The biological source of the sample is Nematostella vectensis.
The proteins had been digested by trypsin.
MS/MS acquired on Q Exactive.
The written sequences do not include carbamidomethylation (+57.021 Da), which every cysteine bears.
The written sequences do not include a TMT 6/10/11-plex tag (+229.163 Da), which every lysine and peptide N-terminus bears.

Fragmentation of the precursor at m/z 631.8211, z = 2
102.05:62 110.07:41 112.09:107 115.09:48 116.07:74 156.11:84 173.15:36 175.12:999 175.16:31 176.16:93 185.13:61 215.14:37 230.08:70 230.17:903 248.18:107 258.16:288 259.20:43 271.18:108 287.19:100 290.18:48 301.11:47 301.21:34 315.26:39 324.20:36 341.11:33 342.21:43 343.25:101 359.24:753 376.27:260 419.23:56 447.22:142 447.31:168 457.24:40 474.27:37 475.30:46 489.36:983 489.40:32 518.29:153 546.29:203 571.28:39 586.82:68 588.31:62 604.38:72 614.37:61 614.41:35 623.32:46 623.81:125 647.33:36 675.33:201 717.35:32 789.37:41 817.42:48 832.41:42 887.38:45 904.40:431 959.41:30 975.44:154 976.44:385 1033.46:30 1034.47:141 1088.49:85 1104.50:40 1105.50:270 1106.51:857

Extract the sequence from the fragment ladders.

The precursor at m/z 631.8211 with charge 2+ has a neutral mass of 1261.628 Da.

y fragments, read from the C-terminus, starting with one water and one proton (19.018):
y1 175.12: +156.10 = R
y3 359.24: +184.12 = perhaps A + L/I (order unknown)
y4 474.27: +115.03 = D
y5 588.31: +114.04 = N
y6 717.35: +129.04 = E
y8 976.44: +259.09 = perhaps C(+57.02) + V, or M + Q (order unknown)
End of the y ladder to MH+: 286.19 = G with the terminal +229.16

b series, N-terminal end first, starting from the mass of a proton (1.007):
b1 287.19: +286.18 = G with the terminal +229.16
b2 447.22: +160.03 = C(+57.02)
b3 546.29: +99.07 = V
b4 675.33: +129.04 = E
b5 789.37: +114.04 = N
b6 904.40: +115.03 = D
b7 975.44: +71.04 = A
Taking water and the last b ion from MH+ leaves 269.18 = perhaps L/I + R (order unknown)

Between the cleavages of b 975.44 and y 175.12, by the precursor mass: 113.08 = L/I

Sequence matched: GCVENDAIR (theoretical mass 1261.629 Da). The steps do not tell L from I, so the letters chosen there are not shown by the ladders.

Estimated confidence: secure, 99%
Annotation: 175.12 is y1 +R, 359.24 is y3 +AI, 474.27 is y4 +D, 588.31 is y5 +N, 717.35 is y6 +E, 976.44 is y8 +CV, 287.19 is b1 +G, 447.22 is b2 +C, 546.29 is b3 +V, 675.33 is b4 +E, 789.37 is b5 +N, 904.40 is b6 +D, 975.44 is b7 +A, 271.18 is y2-NH3, 342.21 is y3-NH3, 457.24 is y4-NH3, 571.28 is y5-NH3, 959.41 is y8-NH3, 887.38 is b6-NH3, 259.20 is a1, 419.23 is a2, 518.29 is a3, 647.33 is a4, 185.13 is internal-AI, 230.08 is internal-ND, 301.11 is internal-NDA, 102.05 is immonium E, 112.09 is immonium R-NH3, 230.17 is whole tag